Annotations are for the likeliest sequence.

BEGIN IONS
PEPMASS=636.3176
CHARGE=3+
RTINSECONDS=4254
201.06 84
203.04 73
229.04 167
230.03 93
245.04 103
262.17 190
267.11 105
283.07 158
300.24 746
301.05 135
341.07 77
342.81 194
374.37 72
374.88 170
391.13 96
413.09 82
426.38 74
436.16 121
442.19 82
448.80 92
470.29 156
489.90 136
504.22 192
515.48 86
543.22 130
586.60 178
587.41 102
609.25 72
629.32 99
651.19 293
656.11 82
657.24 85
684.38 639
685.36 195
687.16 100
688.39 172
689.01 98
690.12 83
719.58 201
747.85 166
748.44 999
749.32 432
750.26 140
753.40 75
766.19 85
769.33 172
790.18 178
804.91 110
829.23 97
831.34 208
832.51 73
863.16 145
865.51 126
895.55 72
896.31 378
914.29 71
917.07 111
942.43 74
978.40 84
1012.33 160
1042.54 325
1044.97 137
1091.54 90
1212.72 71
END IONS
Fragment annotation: 262.17 is y2, 391.13 is y3, 504.22 is y4, 651.19 is y5, 748.44 is y6, 374.88 is y6(2+), 895.55 is y7, 1042.54 is y8, 1212.72 is y10, 719.58 is y12(2+), 747.85 is y13(2+), 300.24 is b3, 413.09 is b4, 470.29 is b5, 865.51 is b9, 629.32 is b12(2+), 749.32 is y6+i
Candidates, best first:
  ALDLGPQGIM[+15.9949]FPM[+15.9949]IESR - very strong, 99%
Mods: oxidation on M10 and oxidation on M13; Formula: C83H135N21O26S2; Monoisotopic mass: 1905.9329 Da; Precursor error: -1.0 ppm; Backbone bonds with an ion: 11 of 16; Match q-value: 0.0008; Precursor neutral mass: 1905.931 Da

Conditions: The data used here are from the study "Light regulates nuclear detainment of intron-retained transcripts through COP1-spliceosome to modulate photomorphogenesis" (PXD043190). Sample source (organism): Arabidopsis thaliana. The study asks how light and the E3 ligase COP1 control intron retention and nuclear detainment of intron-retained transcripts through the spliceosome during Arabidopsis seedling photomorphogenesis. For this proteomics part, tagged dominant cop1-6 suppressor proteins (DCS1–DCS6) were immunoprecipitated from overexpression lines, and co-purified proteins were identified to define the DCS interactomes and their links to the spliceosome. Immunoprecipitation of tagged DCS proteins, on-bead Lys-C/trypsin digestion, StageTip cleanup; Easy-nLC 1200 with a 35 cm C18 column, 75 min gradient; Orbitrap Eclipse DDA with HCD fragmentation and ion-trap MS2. Sample details: genotype: DCS6 overexpression (YFP tag); treatment: immunoprecipitation bait DCS6 (YFP tag). Digestion was done with trypsin. Fragmentation = HCD. MS2 resolution: low (0.5 m/z tolerance).